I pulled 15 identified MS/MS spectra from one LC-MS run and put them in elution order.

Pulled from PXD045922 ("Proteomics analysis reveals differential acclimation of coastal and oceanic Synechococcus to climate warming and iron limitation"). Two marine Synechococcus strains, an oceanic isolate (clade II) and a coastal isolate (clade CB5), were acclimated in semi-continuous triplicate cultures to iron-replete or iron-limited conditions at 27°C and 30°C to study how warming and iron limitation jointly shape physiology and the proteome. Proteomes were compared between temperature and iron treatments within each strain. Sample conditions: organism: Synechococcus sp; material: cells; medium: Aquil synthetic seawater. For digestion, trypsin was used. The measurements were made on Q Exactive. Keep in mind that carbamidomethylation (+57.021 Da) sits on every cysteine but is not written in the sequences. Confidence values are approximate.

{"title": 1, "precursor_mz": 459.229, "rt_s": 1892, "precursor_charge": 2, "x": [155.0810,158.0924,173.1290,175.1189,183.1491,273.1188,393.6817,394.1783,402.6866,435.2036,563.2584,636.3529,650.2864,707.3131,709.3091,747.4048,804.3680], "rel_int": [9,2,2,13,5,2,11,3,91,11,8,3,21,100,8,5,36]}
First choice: LPGSQMER
Confidence in the match: 99%
Not ruled out: nothing close
PTMs: none | Chemical formula: C37H64N12O13S | Intensity explained: 95%
Peaks accounted for: y1 at 175.12, y3 at 435.20, y4 at 563.26, y5 at 650.29, y6 at 707.31, y7 at 804.37, y7 2+ at 402.69, y1-NH3 at 158.09, y7-H2O 2+ at 393.68, y7-NH3 2+ at 394.18, a2 at 183.15, int. PG at 155.08, int. GSQ at 273.12

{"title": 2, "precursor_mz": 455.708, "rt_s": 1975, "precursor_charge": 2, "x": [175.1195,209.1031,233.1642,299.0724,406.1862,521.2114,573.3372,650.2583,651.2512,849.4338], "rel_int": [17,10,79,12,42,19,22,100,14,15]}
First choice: FIEDACR
Confidence in the match: 99%
Not ruled out: nothing close
PTMs: only the fixed ones | Chemical formula: C38H59N11O13S | Intensity explained: 78%
Peaks accounted for: y1 at 175.12, y3 at 406.19, y4 at 521.21, y5 at 650.26, a2 at 233.16

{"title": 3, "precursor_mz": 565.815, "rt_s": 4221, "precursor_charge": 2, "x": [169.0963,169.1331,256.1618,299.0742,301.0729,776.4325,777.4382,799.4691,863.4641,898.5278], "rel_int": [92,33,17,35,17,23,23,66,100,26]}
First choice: APVSGAAM[+15.9949]GLIK
Confidence in the match: 90%
Not ruled out: nothing close
PTMs: oxidation on M8 | Chemical formula: C49H87N13O15S | Intensity explained: 70%
Peaks accounted for: y8 at 776.43, y9 at 863.46, b2 at 169.10, y9-CH4SO at 799.47, y8 isotope at 777.44

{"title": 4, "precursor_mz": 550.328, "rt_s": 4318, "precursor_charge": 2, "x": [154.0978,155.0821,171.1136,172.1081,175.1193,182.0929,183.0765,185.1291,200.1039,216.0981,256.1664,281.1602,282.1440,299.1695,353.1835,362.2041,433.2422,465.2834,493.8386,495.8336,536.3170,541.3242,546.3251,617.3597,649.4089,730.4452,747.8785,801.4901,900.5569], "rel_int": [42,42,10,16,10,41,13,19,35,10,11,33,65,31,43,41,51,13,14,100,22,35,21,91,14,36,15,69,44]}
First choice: QAVALAIASQK
Confidence in the match: 99%
Not ruled out: nothing close
PTMs: none | Chemical formula: C48H86N14O15 | Intensity explained: 77%
Peaks accounted for: y3 at 362.20, y4 at 433.24, y5 at 546.33, y6 at 617.36, y7 at 730.45, y8 at 801.49, y9 at 900.56, b2 at 200.10, b3 at 299.17, b2-H2O at 182.09, b2-NH3 at 183.08, b3-H2O at 281.16, b3-NH3 at 282.14, b4-NH3 at 353.18, b5-H2O at 465.28, b6-H2O at 536.32, b7-H2O at 649.41, a2 at 172.11, prec-H2O 2+ at 541.32, int. AV at 171.11, int. AL at 185.13, int. SQ at 216.10, int. ALA at 256.17

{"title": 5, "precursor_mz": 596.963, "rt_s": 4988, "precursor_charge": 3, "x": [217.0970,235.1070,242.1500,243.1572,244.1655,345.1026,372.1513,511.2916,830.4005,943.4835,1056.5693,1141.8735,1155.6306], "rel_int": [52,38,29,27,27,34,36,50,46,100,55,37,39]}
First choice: FDDNAAVIINDDKNPK
Confidence in the match: 90%
Not ruled out: nothing close
PTMs: none | Chemical formula: C77H121N21O28 | Intensity explained: 71%
Peaks accounted for: y2 at 244.17, y7 at 830.40, y8 at 943.48, y9 at 1056.57, y10 at 1155.63, a2 at 235.11, int. AAV at 242.15, int. DDN at 345.10, int. DNAA at 372.15

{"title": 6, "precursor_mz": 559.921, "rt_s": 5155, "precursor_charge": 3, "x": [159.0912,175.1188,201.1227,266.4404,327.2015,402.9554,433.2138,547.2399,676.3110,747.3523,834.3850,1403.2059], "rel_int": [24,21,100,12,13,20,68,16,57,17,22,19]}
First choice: DLGTEAQESAGWGSNR
Confidence in the match: 90%
Not ruled out: nothing close
PTMs: none | Chemical formula: C68H104N22O28 | Intensity explained: 80%
Peaks accounted for: y1 at 175.12, y4 at 433.21, y6 at 676.31, y7 at 747.35, y8 at 834.39, a2 at 201.12, immonium W at 159.09

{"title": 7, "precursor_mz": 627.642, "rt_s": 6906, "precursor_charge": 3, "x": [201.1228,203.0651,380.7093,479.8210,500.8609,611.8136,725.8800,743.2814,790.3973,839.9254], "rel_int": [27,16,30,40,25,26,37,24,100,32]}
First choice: SDVEEVYLADRPANFR
Confidence in the match: 90%
Not ruled out: nothing close
PTMs: none | Chemical formula: C82H125N23O28 | Intensity explained: 67%
Peaks accounted for: y6 2+ at 380.71, y10 2+ at 611.81, y12 2+ at 725.88, y13 2+ at 790.40, y14 2+ at 839.93, b2 at 203.07

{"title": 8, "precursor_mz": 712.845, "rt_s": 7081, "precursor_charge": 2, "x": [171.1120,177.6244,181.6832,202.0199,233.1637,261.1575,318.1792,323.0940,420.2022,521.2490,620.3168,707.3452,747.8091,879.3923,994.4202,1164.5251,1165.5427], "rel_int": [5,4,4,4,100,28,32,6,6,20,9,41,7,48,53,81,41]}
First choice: FIGLDGDSVTMNR
Confidence in the match: 99%
Not ruled out: nothing close
PTMs: none | Chemical formula: C60H97N17O21S | Intensity explained: 87%
Peaks accounted for: y3 at 420.20, y4 at 521.25, y5 at 620.32, y6 at 707.35, y8 at 879.39, y9 at 994.42, y11 at 1164.53, b2 at 261.16, b3 at 318.18, a2 at 233.16, int. IG at 171.11

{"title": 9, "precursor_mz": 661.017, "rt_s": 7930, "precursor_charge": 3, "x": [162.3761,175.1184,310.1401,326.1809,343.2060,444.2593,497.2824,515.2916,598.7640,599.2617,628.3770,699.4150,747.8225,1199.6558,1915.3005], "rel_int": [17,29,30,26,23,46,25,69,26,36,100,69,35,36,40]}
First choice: TNQNVGLDPETLALATPAR
Confidence in the match: 90%
Not ruled out: nothing close
PTMs: none | Chemical formula: C84H141N25O30 | Intensity explained: 64%
Peaks accounted for: y1 at 175.12, y3 at 343.21, y4 at 444.26, y5 at 515.29, y6 at 628.38, y7 at 699.42, y3-NH3 at 326.18, y5-H2O at 497.28

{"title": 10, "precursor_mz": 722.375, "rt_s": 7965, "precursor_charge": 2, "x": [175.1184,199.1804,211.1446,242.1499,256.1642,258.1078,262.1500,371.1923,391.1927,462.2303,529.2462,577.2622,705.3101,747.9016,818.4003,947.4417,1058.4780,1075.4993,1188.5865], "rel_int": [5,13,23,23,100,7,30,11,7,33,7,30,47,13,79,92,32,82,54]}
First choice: AAILQELQDAESR
Confidence in the match: 99%
Not ruled out: nothing close
PTMs: none | Chemical formula: C60H102N18O23 | Intensity explained: 93%
Peaks accounted for: y1 at 175.12, y2 at 262.15, y3 at 391.19, y4 at 462.23, y5 at 577.26, y6 at 705.31, y7 at 818.40, y8 at 947.44, y9 at 1075.50, y10 at 1188.59, b3 at 256.16, y9-NH3 at 1058.48, y9-H2O 2+ at 529.25, int. LQ at 242.15, int. QE at 258.11, int. LQE at 371.19

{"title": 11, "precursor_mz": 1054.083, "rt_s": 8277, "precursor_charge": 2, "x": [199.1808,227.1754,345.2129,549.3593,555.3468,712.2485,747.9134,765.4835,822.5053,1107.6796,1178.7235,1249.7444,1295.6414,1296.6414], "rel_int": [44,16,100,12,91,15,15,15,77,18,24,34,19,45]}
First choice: IIETADNTAATAIGPIPLPTK
Confidence in the match: 90%
Not ruled out: nothing close
PTMs: none | Chemical formula: C94H159N23O31 | Intensity explained: 80%
Peaks accounted for: y3 at 345.21, y5 at 555.35, y7 at 765.48, y8 at 822.51, y11 at 1107.68, y12 at 1178.72, y13 at 1249.74, b2 at 227.18, a2 at 199.18

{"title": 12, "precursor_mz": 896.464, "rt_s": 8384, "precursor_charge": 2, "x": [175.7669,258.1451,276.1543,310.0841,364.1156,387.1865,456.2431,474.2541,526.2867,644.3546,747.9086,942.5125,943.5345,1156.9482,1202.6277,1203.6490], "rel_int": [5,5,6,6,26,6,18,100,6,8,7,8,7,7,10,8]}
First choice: SEM[+15.9949]LLLM[+15.9949]GQLGIPTEK
Confidence in the match: 90%
Not ruled out: nothing close
PTMs: oxidation on M3 and oxidation on M7 | Chemical formula: C77H134N18O26S2 | Intensity explained: 80%
Peaks accounted for: y2 at 276.15, y4 at 474.25, y6 at 644.35, y9 at 942.51, y11 at 1202.63, b3 at 364.12, y2-H2O at 258.15, y4-H2O at 456.24, b5-CH4SO at 526.29

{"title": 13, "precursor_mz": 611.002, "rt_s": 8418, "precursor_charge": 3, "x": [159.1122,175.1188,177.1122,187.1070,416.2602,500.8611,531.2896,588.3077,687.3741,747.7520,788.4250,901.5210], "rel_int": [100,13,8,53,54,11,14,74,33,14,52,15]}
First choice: SVSVSNVGTVLTVGDGIAR
Confidence in the match: 90%
Not ruled out: nothing close
PTMs: none | Chemical formula: C77H135N23O28 | Intensity explained: 89%
Peaks accounted for: y1 at 175.12, y4 at 416.26, y5 at 531.29, y6 at 588.31, y7 at 687.37, y8 at 788.43, b2 at 187.11, a2 at 159.11

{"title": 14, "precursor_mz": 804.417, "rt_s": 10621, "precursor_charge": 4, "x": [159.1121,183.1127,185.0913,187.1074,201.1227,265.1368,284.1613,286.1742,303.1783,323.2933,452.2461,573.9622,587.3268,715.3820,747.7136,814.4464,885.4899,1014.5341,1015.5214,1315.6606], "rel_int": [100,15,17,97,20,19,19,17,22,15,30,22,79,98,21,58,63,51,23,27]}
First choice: SVVTTVVTAADAAGRFPSQNDLEAVQGNIQR
Confidence in the match: 90%
Not ruled out: nothing close
PTMs: none | Chemical formula: C136H224N42O48 | Intensity explained: 78%
Peaks accounted for: y2 at 303.18, y5 at 587.33, y6 at 715.38, y7 at 814.45, y8 at 885.49, y9 at 1014.53, b2 at 187.11, b3 at 286.17, a2 at 159.11, int. VT-H2O at 183.11, int. PS at 185.09, int. VT at 201.12

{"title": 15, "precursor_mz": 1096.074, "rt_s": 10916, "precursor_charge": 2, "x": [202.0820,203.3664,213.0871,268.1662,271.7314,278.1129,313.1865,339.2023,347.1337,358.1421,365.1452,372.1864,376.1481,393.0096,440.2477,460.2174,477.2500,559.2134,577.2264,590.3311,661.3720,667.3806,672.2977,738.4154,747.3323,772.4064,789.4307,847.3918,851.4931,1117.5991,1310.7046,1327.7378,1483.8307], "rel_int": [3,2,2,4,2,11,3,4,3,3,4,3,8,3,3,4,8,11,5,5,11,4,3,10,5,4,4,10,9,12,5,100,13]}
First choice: ETYNSLGVPIGATVQAIQAMK
Confidence in the match: 90%
Not ruled out: nothing close
PTMs: none | Chemical formula: C96H159N25O31S | Intensity explained: 84%
Peaks accounted for: y4 at 477.25, y5 at 590.33, y6 at 661.37, y7 at 789.43, y11 at 1117.60, y13 at 1327.74, y15 at 1483.83, y4-NH3 at 460.22, y7-NH3 at 772.41, y13-NH3 at 1310.70, b2-H2O at 213.09, b3-H2O at 376.15, b5-H2O at 577.23, b7-H2O at 747.33, b8-NH3 at 847.39, int. NS at 202.08, int. PIG at 268.17, int. YN at 278.11, int. QAI at 313.19, int. PIGA at 339.20, int. YNS-H2O at 347.13, int. YNS at 365.15, int. NSLG at 372.19, int. PIGAT at 440.25